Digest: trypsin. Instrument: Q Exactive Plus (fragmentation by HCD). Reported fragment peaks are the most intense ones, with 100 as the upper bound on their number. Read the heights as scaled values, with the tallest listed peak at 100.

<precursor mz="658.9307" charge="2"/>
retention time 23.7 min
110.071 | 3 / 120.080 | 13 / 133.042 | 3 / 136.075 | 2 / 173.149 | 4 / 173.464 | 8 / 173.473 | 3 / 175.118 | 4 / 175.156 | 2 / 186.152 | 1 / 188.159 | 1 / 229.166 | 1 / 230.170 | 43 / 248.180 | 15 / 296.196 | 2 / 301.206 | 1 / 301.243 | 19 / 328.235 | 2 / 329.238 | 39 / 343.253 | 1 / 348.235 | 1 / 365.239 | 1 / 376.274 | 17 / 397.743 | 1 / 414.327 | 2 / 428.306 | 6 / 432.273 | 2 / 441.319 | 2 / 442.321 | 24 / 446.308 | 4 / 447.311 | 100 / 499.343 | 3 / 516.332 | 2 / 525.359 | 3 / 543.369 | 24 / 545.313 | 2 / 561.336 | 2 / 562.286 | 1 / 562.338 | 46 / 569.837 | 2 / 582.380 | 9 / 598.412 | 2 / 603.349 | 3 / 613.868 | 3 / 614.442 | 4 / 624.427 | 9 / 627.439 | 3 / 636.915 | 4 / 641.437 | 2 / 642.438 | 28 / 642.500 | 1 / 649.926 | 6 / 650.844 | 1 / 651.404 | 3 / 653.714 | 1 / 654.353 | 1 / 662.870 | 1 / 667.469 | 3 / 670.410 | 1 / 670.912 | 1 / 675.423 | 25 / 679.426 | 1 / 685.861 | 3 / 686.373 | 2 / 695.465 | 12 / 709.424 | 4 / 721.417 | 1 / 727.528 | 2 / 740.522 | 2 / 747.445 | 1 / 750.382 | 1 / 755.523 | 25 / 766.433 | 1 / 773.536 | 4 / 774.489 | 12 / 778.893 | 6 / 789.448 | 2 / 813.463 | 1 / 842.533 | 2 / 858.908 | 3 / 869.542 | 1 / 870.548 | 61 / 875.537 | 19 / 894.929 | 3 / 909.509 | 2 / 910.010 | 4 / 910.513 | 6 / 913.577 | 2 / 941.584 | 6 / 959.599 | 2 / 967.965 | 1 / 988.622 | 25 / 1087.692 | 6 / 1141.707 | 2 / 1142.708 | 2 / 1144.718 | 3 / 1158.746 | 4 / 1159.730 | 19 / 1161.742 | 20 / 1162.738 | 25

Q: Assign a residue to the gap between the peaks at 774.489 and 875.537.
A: The two peaks differ by 101.048; this matches threonine (T), residue mass 101.048.

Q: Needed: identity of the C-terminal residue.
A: It is lysine (K).

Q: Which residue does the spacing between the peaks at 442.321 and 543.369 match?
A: The step is 101.048; threonine (T) has residue mass 101.048 and matches it.

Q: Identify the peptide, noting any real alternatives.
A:
- [TMT6plex]-VLTVIN[Deamidated]AK[TMT6plex] [confident]

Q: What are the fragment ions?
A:
y_2 447.311
b_6 870.548
y_3 562.338
intact tag 230.170
b_1 329.238
b_4 642.438
y_4 675.423
b_5 755.523
y_7 988.622
b_2 442.321
b_3 543.369
a_1 301.243
y_6 875.537
y_1 376.274
y_5 774.489
b_4-H2O 624.427
b_7 941.584
precursor-H2O^2 649.926
a_4 614.442
b_3-H2O 525.359
a_2 414.327
y_3-NH3 545.313
a_5 727.528

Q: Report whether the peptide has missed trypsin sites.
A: Count: 0.

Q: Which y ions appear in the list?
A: y1, y2, y3, y4, y5, y6 and y7.

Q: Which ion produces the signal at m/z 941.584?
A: m/z: 941.584 | Ion: b_7 | Description: the first 7 residues (VLTVINA), charge 1+

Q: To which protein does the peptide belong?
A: Dolichyl-diphosphooligosaccharide--protein glycosyltransferase subunit STT3 (CTHT_0009650, G0S0D7, Chaetomium thermophilum), residues 59 to 66.